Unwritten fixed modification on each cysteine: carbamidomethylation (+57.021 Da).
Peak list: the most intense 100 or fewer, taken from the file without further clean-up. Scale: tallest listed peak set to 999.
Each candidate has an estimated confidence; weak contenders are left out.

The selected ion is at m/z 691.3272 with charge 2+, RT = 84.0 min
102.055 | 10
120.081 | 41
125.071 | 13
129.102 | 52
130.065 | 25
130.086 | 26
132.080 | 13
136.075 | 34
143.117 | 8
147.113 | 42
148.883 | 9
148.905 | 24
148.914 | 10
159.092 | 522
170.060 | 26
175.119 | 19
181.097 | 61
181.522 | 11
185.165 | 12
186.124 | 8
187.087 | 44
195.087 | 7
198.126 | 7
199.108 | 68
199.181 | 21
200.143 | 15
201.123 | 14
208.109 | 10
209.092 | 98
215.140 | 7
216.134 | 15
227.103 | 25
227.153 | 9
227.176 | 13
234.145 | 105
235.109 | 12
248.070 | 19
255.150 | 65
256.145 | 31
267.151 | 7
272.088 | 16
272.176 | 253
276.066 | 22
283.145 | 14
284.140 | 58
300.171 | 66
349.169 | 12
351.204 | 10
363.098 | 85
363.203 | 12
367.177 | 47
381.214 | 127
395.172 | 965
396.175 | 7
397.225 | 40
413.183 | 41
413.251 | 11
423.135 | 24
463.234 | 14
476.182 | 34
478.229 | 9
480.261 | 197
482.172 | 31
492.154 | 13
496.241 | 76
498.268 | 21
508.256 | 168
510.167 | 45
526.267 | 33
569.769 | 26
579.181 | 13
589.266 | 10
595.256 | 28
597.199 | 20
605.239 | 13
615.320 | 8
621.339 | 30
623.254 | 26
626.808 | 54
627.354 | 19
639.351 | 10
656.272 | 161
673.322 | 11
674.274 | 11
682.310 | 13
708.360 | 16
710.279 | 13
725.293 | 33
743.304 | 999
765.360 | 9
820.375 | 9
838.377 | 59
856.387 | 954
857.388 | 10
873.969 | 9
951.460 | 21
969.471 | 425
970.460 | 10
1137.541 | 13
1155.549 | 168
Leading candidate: EPWLLSCDFSK
How sure: very strong, 99%
Calculated mass: 1380.6384 Da; Matched intensity: 85%; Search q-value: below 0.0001; From protein: mTERF protein (KIW84_014242, A0A9D5GYV8); Position in protein: 92-102; Observed mass: 1380.640 Da
Fragment ions: 102.055 a1 | 120.081 immonium F | 129.102 y1-H2O | 130.086 y1-NH3 | 147.113 y1 | 159.092 immonium W | 199.108 a2 | 199.181 int LL-CO | 201.123 int LS | 209.092 b2-H2O | 216.134 y2-H2O | 227.103 b2 | 227.176 int LL | 234.145 y2 | 235.109 int FS | 248.070 int SC | 256.145 int PW-CO | 272.176 int WL-CO | 276.066 int CD | 284.140 int PW | 300.171 int WL | 363.098 int SCD | 363.203 y3-H2O | 381.214 y3 | 395.172 b3-H2O | 396.175 b3-H2O isotope | 397.225 int PWL | 413.183 b3 | 423.135 int CDF | 476.182 int LSCD | 478.229 y4-H2O | 496.241 y4 | 498.268 a4 | 508.256 b4-H2O | 510.167 int SCDF | 526.267 b4 | 569.769 y9-NH3^2 | 621.339 b5-H2O | 626.808 y10^2 | 639.351 b5 | 656.272 y5 | 725.293 y6-H2O | 743.304 y6 | 838.377 y7-H2O | 856.387 y7 | 857.388 y7 isotope | 951.460 y8-H2O | 969.471 y8 | 1137.541 y9-H2O | 1155.549 y9

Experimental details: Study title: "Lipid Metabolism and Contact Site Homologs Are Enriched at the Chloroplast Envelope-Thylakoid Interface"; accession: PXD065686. Species of origin: Lathyrus oleraceus. Conditions of this sample: material: chloroplast membrane fraction; extract: sucrose gradient membrane fraction, in-gel tryptic digest. For digestion, trypsin was used. Acquired on Orbitrap Eclipse.